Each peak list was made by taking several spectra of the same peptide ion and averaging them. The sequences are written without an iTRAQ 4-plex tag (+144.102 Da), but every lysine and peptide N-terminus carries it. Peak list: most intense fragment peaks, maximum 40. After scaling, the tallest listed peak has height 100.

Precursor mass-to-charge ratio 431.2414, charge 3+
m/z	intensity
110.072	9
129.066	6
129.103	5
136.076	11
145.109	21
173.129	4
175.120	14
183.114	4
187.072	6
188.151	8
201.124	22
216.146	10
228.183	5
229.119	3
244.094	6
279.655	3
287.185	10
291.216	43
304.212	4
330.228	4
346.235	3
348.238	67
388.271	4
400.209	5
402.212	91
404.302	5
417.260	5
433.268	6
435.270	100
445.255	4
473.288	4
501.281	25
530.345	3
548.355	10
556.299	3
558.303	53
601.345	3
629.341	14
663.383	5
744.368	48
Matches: {"AADVGADLSGK": "confident"}
Modified residues: only the fixed ones; Chemical formula: C49[13C]6H94N14[15N]2O19; Order taken from the database: none
Fragment matches: 291.216 is y(1), 348.238 is y(2), 435.270 is y(3), 548.355 is y(4), 663.383 is y(5), 216.146 is b(1), 287.185 is b(2), 402.212 is b(3), 501.281 is b(4), 558.303 is b(5), 629.341 is b(6), 744.368 is b(7), 330.228 is y(2)-H2O, 417.260 is y(3)-H2O, 530.345 is y(4)-H2O, 188.151 is a(1), 473.288 is a(4), 601.345 is a(6), 129.066 is int GA, 173.129 is int LS-CO, 183.114 is int LS-H2O, 187.072 is int AD, 201.124 is int LS, 229.119 is int DL, 244.094 is int GAD, 145.109 is intact tag

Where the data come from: Sample origin: Plasmodium falciparum. Peptides were fragmented with HCD.